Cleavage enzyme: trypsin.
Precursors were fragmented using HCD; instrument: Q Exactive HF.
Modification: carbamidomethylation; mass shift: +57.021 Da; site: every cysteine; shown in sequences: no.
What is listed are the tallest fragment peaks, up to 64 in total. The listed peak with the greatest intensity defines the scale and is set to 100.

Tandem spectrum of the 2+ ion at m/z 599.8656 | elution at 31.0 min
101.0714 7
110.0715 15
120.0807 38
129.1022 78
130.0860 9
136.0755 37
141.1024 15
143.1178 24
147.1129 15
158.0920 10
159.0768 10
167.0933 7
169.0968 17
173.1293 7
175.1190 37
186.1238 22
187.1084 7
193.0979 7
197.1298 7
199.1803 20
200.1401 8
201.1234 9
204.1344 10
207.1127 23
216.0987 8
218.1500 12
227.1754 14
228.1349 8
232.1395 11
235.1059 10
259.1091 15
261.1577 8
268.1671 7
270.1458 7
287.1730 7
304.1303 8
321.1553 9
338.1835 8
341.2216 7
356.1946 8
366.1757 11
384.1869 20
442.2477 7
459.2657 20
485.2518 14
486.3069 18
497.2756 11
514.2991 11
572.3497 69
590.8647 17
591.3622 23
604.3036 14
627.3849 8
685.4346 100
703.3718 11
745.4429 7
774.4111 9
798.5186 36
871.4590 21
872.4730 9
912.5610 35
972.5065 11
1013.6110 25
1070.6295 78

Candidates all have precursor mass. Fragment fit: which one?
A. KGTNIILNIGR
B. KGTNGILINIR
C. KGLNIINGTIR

The answer is A, KGTNIILNIGR. b and y ions matched to peaks: 13 for A, 7 for B and 4 for C.

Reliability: very strong
Fragment assignments: {"y1": 175.1190, "y2": 232.1395, "y4": 459.2657, "y5": 572.3497, "y6": 685.4346, "y7": 798.5186, "y8": 912.5610, "y9": 1013.6110, "y10": 1070.6295, "b2": 186.1238, "b3": 287.1730, "b5": 514.2991, "b6": 627.3849, "y1-NH3": 158.0920, "b2-NH3": 169.0968, "b3-NH3": 270.1458, "b4-NH3": 384.1869, "b5-NH3": 497.2756, "parent-H2O^2": 590.8647, "internal GT": 159.0768, "internal II-CO": 199.1803, "internal NI-CO": 200.1401, "internal TN": 216.0987, "internal II": 227.1754, "internal NI": 228.1349, "parent-H2O^2 iso1": 591.3622}